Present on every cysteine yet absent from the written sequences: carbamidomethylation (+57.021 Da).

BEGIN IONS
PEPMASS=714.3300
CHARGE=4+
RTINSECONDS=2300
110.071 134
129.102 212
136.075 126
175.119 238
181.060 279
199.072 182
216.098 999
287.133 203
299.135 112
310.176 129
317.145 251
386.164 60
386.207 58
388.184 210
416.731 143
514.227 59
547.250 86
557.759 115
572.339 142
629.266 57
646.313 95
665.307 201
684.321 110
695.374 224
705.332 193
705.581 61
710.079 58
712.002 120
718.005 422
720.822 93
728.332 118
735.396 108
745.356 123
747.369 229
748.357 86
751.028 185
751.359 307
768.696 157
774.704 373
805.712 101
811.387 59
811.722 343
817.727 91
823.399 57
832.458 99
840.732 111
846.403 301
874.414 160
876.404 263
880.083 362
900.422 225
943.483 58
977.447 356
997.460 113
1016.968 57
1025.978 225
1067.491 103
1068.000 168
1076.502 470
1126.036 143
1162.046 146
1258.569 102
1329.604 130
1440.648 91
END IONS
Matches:
1. SQTSQAVTGGHTQIQAGSHTETVEQDR selected as M+1 [0.85]
2. SQTSQ(+0.98)AVTGGHTQIQAGSHTETVEQDR [0.05]
Mods: none; Share of listed intensity explained: 68%; Cleavages seen: 17 of 26; Protein match: Cornulin (CRNN, Q9UBG3); Location: 336-362; Protein's organism: Homo sapiens; Order not shown by the fragments: S1-Q2, S4-Q5, G10-H11, T12-Q15, G17-S18, E24-D26
Ion assignments under the best match:
mz,ion
110.071,immonium H
175.119,y(1)
199.072,b(2)-NH3
216.098,b(2)
287.133,internal SQA
299.135,b(3)-H2O
317.145,b(3)
386.164,b(4)-H2O
388.184,internal TSQA
514.227,b(5)-H2O
547.250,y(4)
557.759,y(9)++
646.313,y(5)
665.307,y(12)++
684.321,y(19)+++
718.005,y(20)+++
720.822,y(13)-NH3++
747.369,y(6)
751.028,y(21)+++
751.359,y(21)+++ iso1
774.704,y(22)+++
846.403,y(24)+++
876.404,y(7)
880.083,y(25)+++
900.422,y(16)++
977.447,y(8)
997.460,y(18)++
1016.968,y(19)-H2O++
1025.978,y(19)++
1067.491,y(20)-H2O++
1068.000,y(20)-NH3++
1076.502,y(20)++
1126.036,y(21)++
1258.569,y(11)
1329.604,y(12)
1440.648,y(13)-NH3

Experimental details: The sample was prepared from Homo sapiens. The protein sample was treated with trypsin for digestion. How were the ions fragmented? By HCD.